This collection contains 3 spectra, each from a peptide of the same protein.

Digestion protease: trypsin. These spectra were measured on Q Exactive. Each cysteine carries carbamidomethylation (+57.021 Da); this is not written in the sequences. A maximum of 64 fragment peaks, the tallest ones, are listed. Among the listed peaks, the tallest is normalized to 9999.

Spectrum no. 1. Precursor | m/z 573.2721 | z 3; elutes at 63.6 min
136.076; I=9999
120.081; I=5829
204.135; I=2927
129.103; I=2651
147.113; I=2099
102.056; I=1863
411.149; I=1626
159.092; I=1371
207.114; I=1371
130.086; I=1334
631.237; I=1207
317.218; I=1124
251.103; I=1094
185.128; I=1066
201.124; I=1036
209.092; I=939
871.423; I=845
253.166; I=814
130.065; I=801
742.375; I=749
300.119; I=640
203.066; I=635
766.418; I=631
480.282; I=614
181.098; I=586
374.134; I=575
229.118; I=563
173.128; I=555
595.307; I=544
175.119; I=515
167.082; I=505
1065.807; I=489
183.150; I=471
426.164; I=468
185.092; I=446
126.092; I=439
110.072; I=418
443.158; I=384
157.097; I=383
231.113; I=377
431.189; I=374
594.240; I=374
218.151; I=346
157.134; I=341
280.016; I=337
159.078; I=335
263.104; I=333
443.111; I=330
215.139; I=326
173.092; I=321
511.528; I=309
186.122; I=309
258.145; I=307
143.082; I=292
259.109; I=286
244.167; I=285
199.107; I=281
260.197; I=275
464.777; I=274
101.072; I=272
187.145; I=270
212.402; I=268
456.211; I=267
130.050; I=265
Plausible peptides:
1. EPSDYGVVEFDYLGK: very high
Interpreted peaks:
136.076; I=9999 (Imm-Y)
120.081; I=5829 (Imm-F)
204.135; I=2927 (y2)
129.103; I=2651 (y1-H2O)
147.113; I=2099 (y1)
102.056; I=1863 (a1)
411.149; I=1626 (b4-H2O)
159.092; I=1371 (?)
207.114; I=1371 (?)
130.086; I=1334 (y1-NH3)
631.237; I=1207 (b6-H2O)
317.218; I=1124 (y3)
251.103; I=1094 (?)
185.128; I=1066 (?)
201.124; I=1036 (int. VE-CO)
209.092; I=939 (b2-H2O)
871.423; I=845 (y7)
253.166; I=814 (?)
130.065; I=801 (?)
742.375; I=749 (y6)
300.119; I=640 (int. PSD)
203.066; I=635 (int. SD)
766.418; I=631 (?)
480.282; I=614 (y4)
181.098; I=586 (?)
374.134; I=575 (?)
229.118; I=563 (int. VE)
173.128; I=555 (?)
595.307; I=544 (y5)
175.119; I=515 (?)
167.082; I=505 (int. PS-H2O)
1065.807; I=489 (?)
183.150; I=471 (?)
426.164; I=468 (int. FDY)
185.092; I=446 (int. PS)
126.092; I=439 (?)
110.072; I=418 (?)
443.158; I=384 (?)
157.097; I=383 (int. GV)
231.113; I=377 (?)
431.189; I=374 (?)
594.240; I=374 (?)
218.151; I=346 (?)
157.134; I=341 (?)
280.016; I=337 (?)
159.078; I=335 (?)
263.104; I=333 (int. FD)
443.111; I=330 (?)
215.139; I=326 (?)
173.092; I=321 (?)
511.528; I=309 (?)
186.122; I=309 (y2-H2O)
258.145; I=307 (?)
143.082; I=292 (?)
259.109; I=286 (?)
244.167; I=285 (?)
199.107; I=281 (a2)
260.197; I=275 (?)
464.777; I=274 (?)
101.072; I=272 (?)
187.145; I=270 (?)
212.402; I=268 (?)
456.211; I=267 (?)
130.050; I=265 (?)

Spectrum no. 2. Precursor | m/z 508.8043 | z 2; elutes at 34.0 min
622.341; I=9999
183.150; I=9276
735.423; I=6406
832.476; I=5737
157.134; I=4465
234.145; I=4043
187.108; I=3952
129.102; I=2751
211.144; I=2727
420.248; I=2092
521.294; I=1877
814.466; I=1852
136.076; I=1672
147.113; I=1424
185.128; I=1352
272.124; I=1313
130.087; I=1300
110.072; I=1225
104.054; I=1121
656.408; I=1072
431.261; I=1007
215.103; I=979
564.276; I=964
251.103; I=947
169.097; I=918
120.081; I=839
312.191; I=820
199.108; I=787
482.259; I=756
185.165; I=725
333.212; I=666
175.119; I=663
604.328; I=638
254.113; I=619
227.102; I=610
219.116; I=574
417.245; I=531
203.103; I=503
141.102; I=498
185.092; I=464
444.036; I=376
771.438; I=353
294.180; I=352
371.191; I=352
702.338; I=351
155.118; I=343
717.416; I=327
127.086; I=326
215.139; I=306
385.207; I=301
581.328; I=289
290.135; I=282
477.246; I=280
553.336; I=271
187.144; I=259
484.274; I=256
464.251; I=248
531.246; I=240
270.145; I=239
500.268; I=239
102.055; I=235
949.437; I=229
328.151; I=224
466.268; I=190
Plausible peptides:
1. LAPLTTSVSK: very high
Interpreted peaks:
622.341; I=9999 (y6)
183.150; I=9276 (int. PL-CO)
735.423; I=6406 (y7)
832.476; I=5737 (y8)
157.134; I=4465 (a2)
234.145; I=4043 (y2)
187.108; I=3952 (int. SV)
129.102; I=2751 (y1-H2O)
211.144; I=2727 (int. PL)
420.248; I=2092 (y4)
521.294; I=1877 (y5)
814.466; I=1852 (y8-H2O)
136.076; I=1672 (?)
147.113; I=1424 (y1)
185.128; I=1352 (b2)
272.124; I=1313 (int. TTS-H2O)
130.087; I=1300 (y1-NH3)
110.072; I=1225 (?)
104.054; I=1121 (?)
656.408; I=1072 (?)
431.261; I=1007 (?)
215.103; I=979 (?)
564.276; I=964 (?)
251.103; I=947 (?)
169.097; I=918 (int. AP)
120.081; I=839 (?)
312.191; I=820 (int. PLT)
199.108; I=787 (?)
482.259; I=756 (?)
185.165; I=725 (?)
333.212; I=666 (y3)
175.119; I=663 (?)
604.328; I=638 (y6-H2O)
254.113; I=619 (?)
227.102; I=610 (?)
219.116; I=574 (?)
417.245; I=531 (?)
203.103; I=503 (int. TT)
141.102; I=498 (int. AP-CO)
185.092; I=464 (int. TT-H2O)
444.036; I=376 (?)
771.438; I=353 (?)
294.180; I=352 (int. PLT-H2O)
371.191; I=352 (?)
702.338; I=351 (?)
155.118; I=343 (?)
717.416; I=327 (y7-H2O)
127.086; I=326 (?)
215.139; I=306 (int. LT)
385.207; I=301 (?)
581.328; I=289 (?)
290.135; I=282 (int. TTS)
477.246; I=280 (?)
553.336; I=271 (?)
187.144; I=259 (int. LT-CO)
484.274; I=256 (?)
464.251; I=248 (?)
531.246; I=240 (?)
270.145; I=239 (?)
500.268; I=239 (int. PLTTS)
102.055; I=235 (?)
949.437; I=229 (?)
328.151; I=224 (?)
466.268; I=190 (?)

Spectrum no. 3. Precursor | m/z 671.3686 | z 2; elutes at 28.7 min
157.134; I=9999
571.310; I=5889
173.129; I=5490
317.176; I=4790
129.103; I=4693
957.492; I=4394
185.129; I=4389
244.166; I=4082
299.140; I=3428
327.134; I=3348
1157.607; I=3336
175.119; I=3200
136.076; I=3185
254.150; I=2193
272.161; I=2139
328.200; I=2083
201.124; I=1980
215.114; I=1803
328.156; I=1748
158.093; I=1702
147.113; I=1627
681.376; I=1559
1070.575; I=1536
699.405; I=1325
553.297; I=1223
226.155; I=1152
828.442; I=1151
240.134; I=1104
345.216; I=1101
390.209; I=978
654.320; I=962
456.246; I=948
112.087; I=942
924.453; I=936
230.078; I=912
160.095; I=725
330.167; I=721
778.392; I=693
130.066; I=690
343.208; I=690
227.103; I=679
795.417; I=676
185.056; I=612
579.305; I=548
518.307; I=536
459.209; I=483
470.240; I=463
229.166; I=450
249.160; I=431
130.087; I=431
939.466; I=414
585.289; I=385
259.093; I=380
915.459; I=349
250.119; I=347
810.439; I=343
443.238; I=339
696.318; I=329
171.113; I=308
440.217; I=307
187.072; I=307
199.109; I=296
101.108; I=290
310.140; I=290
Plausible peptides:
1. AISIEEKPETPK: very high
Interpreted peaks:
157.134; I=9999 (a2)
571.310; I=5889 (y5)
173.129; I=5490 (int. IS-CO)
317.176; I=4790 (?)
129.103; I=4693 (y1-H2O)
957.492; I=4394 (y8)
185.129; I=4389 (b2)
244.166; I=4082 (y2)
299.140; I=3428 (?)
327.134; I=3348 (?)
1157.607; I=3336 (y10)
175.119; I=3200 (?)
136.076; I=3185 (?)
254.150; I=2193 (b3-H2O)
272.161; I=2139 (b3)
328.200; I=2083 (?)
201.124; I=1980 (int. IS)
215.114; I=1803 (?)
328.156; I=1748 (?)
158.093; I=1702 (?)
147.113; I=1627 (y1)
681.376; I=1559 (?)
1070.575; I=1536 (y9)
699.405; I=1325 (y6)
553.297; I=1223 (y5-H2O)
226.155; I=1152 (y2-H2O)
828.442; I=1151 (y7)
240.134; I=1104 (?)
345.216; I=1101 (y3)
390.209; I=978 (?)
654.320; I=962 (?)
456.246; I=948 (y4-H2O)
112.087; I=942 (?)
924.453; I=936 (?)
230.078; I=912 (?)
160.095; I=725 (?)
330.167; I=721 (int. SIE)
778.392; I=693 (?)
130.066; I=690 (?)
343.208; I=690 (?)
227.103; I=679 (int. PE)
795.417; I=676 (?)
185.056; I=612 (?)
579.305; I=548 (y10++)
518.307; I=536 (?)
459.209; I=483 (int. SIEE)
470.240; I=463 (y8-H2O++)
229.166; I=450 (?)
249.160; I=431 (?)
130.087; I=431 (y1-NH3)
939.466; I=414 (?)
585.289; I=385 (?)
259.093; I=380 (int. EE)
915.459; I=349 (?)
250.119; I=347 (?)
810.439; I=343 (y7-H2O)
443.238; I=339 (?)
696.318; I=329 (?)
171.113; I=308 (int. TP-CO)
440.217; I=307 (?)
187.072; I=307 (?)
199.109; I=296 (int. TP)
101.108; I=290 (Imm-K)
310.140; I=290 (?)
Likely also present: DNWENYKGGTR/2 at m/z 670.31, with 175.12 -> y1; 230.08 -> b2; 390.21 -> y4; 518.31 -> y5; 795.42 -> y7; 924.45 -> y8

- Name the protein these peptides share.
  Glucose-1-phosphate thymidylyltransferase (rmlA, A0A0B7GPD2, Treponema phagedenis).

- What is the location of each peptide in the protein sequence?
  LAPLTTSVSK (14-23), EPSDYGVVEFDYLGK (142-156), AISIEEKPETPK (157-168).

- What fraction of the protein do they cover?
  covered=37; length=293 residues; coverage=13%